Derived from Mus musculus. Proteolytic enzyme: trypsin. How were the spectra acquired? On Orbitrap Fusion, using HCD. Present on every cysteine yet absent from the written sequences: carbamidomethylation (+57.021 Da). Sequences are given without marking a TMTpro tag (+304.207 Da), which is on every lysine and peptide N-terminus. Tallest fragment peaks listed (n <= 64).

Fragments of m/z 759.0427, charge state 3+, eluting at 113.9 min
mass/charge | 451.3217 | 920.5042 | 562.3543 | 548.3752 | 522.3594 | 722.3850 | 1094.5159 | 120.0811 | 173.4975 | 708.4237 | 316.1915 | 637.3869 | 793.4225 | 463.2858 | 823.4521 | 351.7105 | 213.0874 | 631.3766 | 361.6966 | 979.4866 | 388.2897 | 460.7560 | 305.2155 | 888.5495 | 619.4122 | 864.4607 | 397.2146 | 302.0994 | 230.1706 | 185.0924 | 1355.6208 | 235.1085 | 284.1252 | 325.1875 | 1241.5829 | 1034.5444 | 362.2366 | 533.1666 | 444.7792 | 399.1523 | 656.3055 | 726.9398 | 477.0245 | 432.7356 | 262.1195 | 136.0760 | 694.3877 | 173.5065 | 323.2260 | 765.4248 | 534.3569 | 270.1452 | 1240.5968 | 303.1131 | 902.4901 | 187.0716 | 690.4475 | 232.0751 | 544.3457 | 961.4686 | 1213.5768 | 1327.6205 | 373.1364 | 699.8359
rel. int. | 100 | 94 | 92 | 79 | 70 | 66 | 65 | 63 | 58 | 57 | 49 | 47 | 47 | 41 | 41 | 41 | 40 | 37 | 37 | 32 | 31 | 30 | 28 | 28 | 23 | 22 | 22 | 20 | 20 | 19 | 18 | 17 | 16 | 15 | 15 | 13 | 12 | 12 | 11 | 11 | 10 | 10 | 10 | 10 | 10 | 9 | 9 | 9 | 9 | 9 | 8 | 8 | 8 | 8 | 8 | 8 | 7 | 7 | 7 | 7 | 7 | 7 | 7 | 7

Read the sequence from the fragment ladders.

Precursor neutral mass is 2274.106 Da (m/z 759.0427, charge state 3+).

Stepping through the y ions from the C-terminus, beginning from water plus a proton (19.018):
y1 451.3217: +432.3039 = K(+304.21)
y2 522.3594: +71.0377 = A
y3 637.3869: +115.0275 = D
y4 708.4237: +71.0368 = A
y5 823.4521: +115.0284 = D
y6 920.5042: +97.0521 = P
y7 1034.5444: +114.0402 = N
End of the y ladder to MH+: 1240.57 = a gap of unknown composition

For the b series, read from the N-terminus and start from a proton (1.007):
b1 362.2366: +361.2293 = G with the terminal +304.21
b2 463.2858: +101.0492 = T
b3 562.3543: +99.0685 = V
b4 722.3850: +160.0307 = C(+57.02)
b5 793.4225: +71.0375 = A
b6 864.4607: +71.0382 = A
b7 979.4866: +115.0259 = a gap consistent with D
b8 1094.5159: +115.0293 = D
b9 1241.5829: +147.0670 = F
b10 1355.6208: +114.0379 = N

From these steps alone: GTVCAA{115.0259}DFNPDADAK.

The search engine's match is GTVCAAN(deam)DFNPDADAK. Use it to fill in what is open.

115.0259 Da is N(deam), whose residues add up to 115.027.
The whole peptide comes to 2274.108 Da, against 2274.106 measured.

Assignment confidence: 0.99
Peaks accounted for: 451.3217 is y1; 920.5042 is y6; 562.3543 is b3; 522.3594 is y2; 722.3850 is b4; 1094.5159 is b8; 120.0811 is imm(F); 708.4237 is y4; 637.3869 is y3; 793.4225 is b5; 463.2858 is b2; 823.4521 is y5; 213.0874 is int. PD; 979.4866 is b7; 460.7560 is y6^2+; 305.2155 is intact tag; 864.4607 is b6; 302.0994 is int. AN(deam)D; 185.0924 is int. PD-CO; 1355.6208 is b10; 284.1252 is int. PDA; 1241.5829 is b9; 1034.5444 is y7; 362.2366 is b1; 399.1523 is int. PDAD; 262.1195 is int. FN; 694.3877 is a4; 765.4248 is a5; 534.3569 is a3; 303.1131 is int. CAA; 902.4901 is y6-H2O; 187.0716 is int. AN(deam); 232.0751 is int. CA; 544.3457 is b3-H2O; 961.4686 is b7-H2O; 373.1364 is int. AAN(deam)D